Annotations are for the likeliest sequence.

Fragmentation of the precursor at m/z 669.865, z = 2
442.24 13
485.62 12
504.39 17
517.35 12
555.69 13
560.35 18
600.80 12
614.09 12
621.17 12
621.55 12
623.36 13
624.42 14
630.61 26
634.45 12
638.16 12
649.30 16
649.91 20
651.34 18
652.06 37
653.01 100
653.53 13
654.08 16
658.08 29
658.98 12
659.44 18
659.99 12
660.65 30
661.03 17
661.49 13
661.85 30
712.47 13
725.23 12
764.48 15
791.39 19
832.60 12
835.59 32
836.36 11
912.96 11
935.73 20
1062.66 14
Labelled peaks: y6 (764.48), y7 +A (835.59), y10 +GAV (1062.66), b5 (504.39), parent-H2O^2 (660.65)
Peptide call: YLGAVAFNNITR
P(correct): 0.90
Alternatives: none in contention
Intensity explained: 14% | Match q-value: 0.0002

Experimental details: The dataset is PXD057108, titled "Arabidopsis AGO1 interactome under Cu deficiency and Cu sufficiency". The sample originates from Arabidopsis thaliana. The study searches for proteins interacting with ARGONAUTE 1 (AGO1) in Arabidopsis seedlings grown under copper deficiency or copper sufficiency. Twin-Strep-tagged AGO1 complexes from independent transgenic lines were affinity purified and identified by tandem MS, with a TST-GFP line as a control for nonspecific binding. Conditions of this sample: strain: Col-0; material: seedlings; time: 12 days growth; extract: Strep-Tactin affinity purification of TST-AGO1 complexes. The proteins had been digested by trypsin. The instrument was Orbitrap Fusion, and the fragmentation method was CID. Fragment tolerance: 0.5 m/z.